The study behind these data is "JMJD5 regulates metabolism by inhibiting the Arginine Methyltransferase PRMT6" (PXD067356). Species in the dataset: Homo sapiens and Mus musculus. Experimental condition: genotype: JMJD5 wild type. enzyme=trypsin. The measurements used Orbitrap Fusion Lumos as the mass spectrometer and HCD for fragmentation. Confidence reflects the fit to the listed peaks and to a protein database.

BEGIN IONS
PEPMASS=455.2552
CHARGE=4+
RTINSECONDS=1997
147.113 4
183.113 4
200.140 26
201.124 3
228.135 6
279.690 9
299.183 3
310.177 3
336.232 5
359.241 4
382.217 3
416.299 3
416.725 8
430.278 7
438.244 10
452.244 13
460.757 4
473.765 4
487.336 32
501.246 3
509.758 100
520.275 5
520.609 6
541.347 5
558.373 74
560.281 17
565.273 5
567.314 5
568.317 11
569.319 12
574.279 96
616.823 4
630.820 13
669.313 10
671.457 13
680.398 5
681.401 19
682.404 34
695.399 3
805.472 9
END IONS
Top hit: RSRPTSFADELAARIK
Estimated probability: 99%
Molecular formula: C78H132N26O24; Calculated monoisotopic mass: 1816.9908 Da; Error: +0.5 ppm; Share of listed intensity explained: 71%; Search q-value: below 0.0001; Neutral mass: 1816.992 Da; Order taken from the database: R1-S6
Annotation:
  147.113 y1
  200.140 y3-17^2
  279.690 y5^2
  299.183 internal AAR
  336.232 y6^2
  416.299 y3
  416.725 b7^2
  452.244 b8^2
  487.336 y4
  501.246 b9-17^2
  509.758 b9^2
  520.275 b14^3
  520.609 b14^3 isotope
  541.347 y5-17
  558.373 y5
  565.273 b10-18^2
  567.314 y10^2
  574.279 b10^2
  630.820 b11^2
  671.457 y6